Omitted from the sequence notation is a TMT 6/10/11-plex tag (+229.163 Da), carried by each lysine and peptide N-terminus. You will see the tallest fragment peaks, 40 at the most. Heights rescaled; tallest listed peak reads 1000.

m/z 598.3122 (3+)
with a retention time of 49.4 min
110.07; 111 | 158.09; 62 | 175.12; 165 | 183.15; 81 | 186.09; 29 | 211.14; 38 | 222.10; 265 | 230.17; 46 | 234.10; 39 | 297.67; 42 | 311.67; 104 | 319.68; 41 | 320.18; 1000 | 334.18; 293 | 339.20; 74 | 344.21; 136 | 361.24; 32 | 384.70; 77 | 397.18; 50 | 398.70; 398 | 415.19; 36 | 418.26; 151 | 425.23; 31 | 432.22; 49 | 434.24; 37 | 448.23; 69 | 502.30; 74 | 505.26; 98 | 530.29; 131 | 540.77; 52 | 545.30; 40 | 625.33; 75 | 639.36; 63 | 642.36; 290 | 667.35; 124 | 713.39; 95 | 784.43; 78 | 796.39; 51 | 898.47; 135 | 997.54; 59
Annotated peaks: {"110.07": "immonium H", "158.09": "y1-NH3", "175.12": "y1", "183.15": "int(PI-CO)", "186.09": "int(NA)", "211.14": "int(PI)", "230.17": "whole tag", "334.18": "b3++", "339.20": "int(PIQ)", "344.21": "b1", "398.70": "b4++", "415.19": "y3-NH3", "432.22": "y3", "448.23": "b5++", "502.30": "a2", "505.26": "b6++", "530.29": "b2", "540.77": "b7++", "545.30": "y4", "625.33": "y5-NH3", "639.36": "a3", "642.36": "y5", "667.35": "b3", "713.39": "y6", "784.43": "y7", "796.39": "b4", "898.47": "y8", "997.54": "y9"}
Matches:
1) NWHEVNAAPIQER (confidence 0.99)
Mods: only the fixed ones | Calculated mass: 1791.9219 Da | Mass error: -4.0 ppm | Cleavages seen: 11 of 12 | Precursor neutral mass: 1791.915 Da

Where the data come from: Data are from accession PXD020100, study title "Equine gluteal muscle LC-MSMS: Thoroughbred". Organism: Equus caballus. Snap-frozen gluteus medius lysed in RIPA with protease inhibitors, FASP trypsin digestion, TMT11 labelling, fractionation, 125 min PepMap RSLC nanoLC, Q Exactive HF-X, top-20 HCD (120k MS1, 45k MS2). Sample details: strain: Thoroughbred; material: gluteus medius muscle; mixed groups: 5 RER-susceptible and 5 control horses in one TMT11 multiplex. Protein digestion was performed with trypsin.